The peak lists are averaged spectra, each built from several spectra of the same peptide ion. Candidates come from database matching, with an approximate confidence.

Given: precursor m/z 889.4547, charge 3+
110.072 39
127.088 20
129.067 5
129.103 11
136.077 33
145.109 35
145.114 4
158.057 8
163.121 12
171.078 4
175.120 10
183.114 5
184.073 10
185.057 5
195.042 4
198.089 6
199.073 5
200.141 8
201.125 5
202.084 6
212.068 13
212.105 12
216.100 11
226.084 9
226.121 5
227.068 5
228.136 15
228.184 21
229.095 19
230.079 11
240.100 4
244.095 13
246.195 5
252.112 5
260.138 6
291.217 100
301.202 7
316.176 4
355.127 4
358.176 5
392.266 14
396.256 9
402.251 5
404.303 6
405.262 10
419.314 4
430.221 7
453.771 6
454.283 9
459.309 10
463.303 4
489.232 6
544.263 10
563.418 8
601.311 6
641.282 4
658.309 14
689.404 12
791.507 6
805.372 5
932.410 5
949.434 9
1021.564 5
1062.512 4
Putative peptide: [iTRAQ4plex]-GNNNNFSGLLNNEIDDNNK[iTRAQ4plex]K[iTRAQ4plex], near certain
Chemical formula: C103[13C]9H180N33[15N]3O39
Calculated mass: 2665.3421 Da
Matched intensity: 34%
Residues the ladder does not order: G1-N2, S7-G8, L10-I14
Annotation: 145.109: intact tag, 291.217: y1+, 316.176: b2+, 396.256: y4++, 430.221: b3+, 453.771: y5++, 544.263: b4+, 563.418: y2+, 641.282: b5-NH3+, 658.309: b5+, 791.507: y4+, 805.372: b6+, 932.410: b8-NH3+, 949.434: b8+, 1021.564: y6+, 1062.512: b9+

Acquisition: Material from Plasmodium falciparum was analysed. Precursors were fragmented using HCD.